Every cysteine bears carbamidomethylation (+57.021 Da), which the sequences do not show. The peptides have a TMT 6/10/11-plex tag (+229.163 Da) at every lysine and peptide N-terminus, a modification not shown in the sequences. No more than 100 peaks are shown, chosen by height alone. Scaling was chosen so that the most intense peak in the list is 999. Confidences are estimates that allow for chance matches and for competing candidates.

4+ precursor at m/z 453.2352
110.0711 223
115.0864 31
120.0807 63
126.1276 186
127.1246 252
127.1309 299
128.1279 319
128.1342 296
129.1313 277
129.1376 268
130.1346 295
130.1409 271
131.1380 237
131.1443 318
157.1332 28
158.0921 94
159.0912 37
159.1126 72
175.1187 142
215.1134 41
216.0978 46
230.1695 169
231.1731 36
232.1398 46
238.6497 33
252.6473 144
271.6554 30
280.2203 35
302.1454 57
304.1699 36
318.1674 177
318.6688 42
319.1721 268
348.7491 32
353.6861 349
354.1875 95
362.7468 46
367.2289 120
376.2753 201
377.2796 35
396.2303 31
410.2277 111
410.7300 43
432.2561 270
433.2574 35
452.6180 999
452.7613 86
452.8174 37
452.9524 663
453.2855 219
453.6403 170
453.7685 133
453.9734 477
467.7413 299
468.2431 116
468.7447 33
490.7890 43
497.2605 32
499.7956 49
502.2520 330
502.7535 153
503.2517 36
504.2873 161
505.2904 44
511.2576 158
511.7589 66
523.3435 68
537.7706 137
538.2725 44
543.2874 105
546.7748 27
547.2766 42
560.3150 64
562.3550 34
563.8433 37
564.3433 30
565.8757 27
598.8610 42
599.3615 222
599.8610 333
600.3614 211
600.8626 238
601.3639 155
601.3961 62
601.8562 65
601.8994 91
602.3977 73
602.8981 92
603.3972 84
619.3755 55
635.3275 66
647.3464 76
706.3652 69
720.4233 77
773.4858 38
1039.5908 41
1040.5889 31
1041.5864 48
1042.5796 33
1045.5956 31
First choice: HHMALDSAASQLSGR
Match confidence: 99%
Mods: only the fixed ones
Share of listed intensity explained: 56%
Bonds covered: 14 of 14
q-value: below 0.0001
Protein's organism: Mus musculus
Neutral mass: 1808.912 Da
Order not fixed by the main ion series: none
Interpreted peaks: 110.0711 [H immonium], 126.1276 [reporter ion], 127.1246 [reporter ion], 127.1309 [reporter ion], 128.1279 [reporter ion], 128.1342 [reporter ion], 129.1313 [reporter ion], 129.1376 [reporter ion], 130.1346 [reporter ion], 130.1409 [reporter ion], 131.1380 [reporter ion], 131.1443 [reporter ion], 158.0921 [y1-NH3], 175.1187 [y1], 215.1134 [y2-NH3], 216.0978 [int. SQ], 230.1695 [cleaved tag], 231.1731 [cleaved tag iso1], 232.1398 [y2], 252.6473 [b2^2], 271.6554 [y5-H2O^2], 302.1454 [y3-NH3], 318.1674 [b3^2], 318.6688 [b3^2 iso1], 319.1721 [y3], 353.6861 [b4^2], 354.1875 [b4^2 iso1], 367.2289 [b1], 410.2277 [b5^2], 410.7300 [b5^2 iso1], 432.2561 [y4], 433.2574 [y4 iso1], 467.7413 [b6^2], 468.2431 [b6^2 iso1], 468.7447 [b6^2 iso2], 502.2520 [b7-H2O^2], 502.7535 [b7-H2O^2 iso1], 503.2517 [b7-H2O^2 iso2], 504.2873 [b2], 505.2904 [b2 iso1], 511.2576 [b7^2], 511.7589 [b7^2 iso1], 537.7706 [b8-H2O^2], 538.2725 [b8-H2O^2 iso1], 543.2874 [y5-NH3], 546.7748 [b8^2], 560.3150 [y5], 635.3275 [b3], 647.3464 [y6], 706.3652 [b4]

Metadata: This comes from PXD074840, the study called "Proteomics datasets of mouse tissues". Organism of origin: Mus musculus. Conditions of this sample: strain: C57BL/6N; sex: male and female mixed in TMT set. Protease for the digest: trypsin. Data were collected with HCD fragmentation on Orbitrap Exploris 240.